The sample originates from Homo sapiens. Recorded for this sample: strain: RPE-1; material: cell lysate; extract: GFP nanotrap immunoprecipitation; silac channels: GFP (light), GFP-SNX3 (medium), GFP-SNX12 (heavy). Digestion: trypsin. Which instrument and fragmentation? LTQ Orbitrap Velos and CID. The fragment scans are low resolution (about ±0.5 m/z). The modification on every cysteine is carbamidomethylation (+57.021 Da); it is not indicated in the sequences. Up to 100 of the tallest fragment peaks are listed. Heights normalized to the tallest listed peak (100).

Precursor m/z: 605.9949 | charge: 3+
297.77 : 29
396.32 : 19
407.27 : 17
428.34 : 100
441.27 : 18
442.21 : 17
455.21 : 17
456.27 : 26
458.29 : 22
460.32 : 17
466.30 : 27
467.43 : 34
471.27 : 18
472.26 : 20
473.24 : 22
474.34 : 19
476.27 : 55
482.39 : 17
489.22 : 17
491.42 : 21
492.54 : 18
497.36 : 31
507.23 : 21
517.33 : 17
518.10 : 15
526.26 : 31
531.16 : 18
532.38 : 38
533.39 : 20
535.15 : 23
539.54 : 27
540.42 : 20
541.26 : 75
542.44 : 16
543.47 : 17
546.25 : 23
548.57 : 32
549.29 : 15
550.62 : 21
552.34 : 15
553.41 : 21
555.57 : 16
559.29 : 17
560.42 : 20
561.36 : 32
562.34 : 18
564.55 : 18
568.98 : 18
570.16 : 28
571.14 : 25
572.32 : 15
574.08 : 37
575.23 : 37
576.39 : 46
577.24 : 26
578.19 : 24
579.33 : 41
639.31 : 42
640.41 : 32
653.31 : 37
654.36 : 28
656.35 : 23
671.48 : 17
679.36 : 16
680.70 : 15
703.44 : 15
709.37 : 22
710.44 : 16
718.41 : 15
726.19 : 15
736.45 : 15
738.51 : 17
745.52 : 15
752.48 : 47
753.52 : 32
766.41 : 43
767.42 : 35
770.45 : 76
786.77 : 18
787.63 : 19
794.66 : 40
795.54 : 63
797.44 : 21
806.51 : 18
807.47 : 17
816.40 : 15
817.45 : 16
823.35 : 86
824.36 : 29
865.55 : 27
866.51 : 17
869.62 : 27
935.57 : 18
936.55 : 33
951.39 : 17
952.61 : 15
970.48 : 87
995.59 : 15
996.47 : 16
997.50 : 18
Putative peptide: IIK[Label:2H(4)]DFMIQGGDPTGTGR[Label:13C(6)]
Estimated confidence: secure
PTMs: a SILAC label on K3 and a heavy SILAC label on R17; Elemental formula: C72[13C]6H124[2H]4N22O25S; Precursor error: +1.9 ppm; Share of listed intensity explained: 18%; Bonds covered: 7 of 16; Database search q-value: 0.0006; Species: Homo sapiens; Precursor neutral mass: 1814.963 Da; Residues whose order the peaks leave open: K3-M6, D11-T13, G14-R17
Peaks accounted for:
y(4)	396.32
y(10)²⁺	476.27
y(5) or b(8)²⁺	497.36
b(9)²⁺	526.26
y(7)	709.37
b(6)	752.48
y(8)	766.41
y(15)²⁺	795.54
y(9)	823.35
y(9) M+1	824.36
b(7)	865.55
b(7) M+1	866.51
y(10)	951.39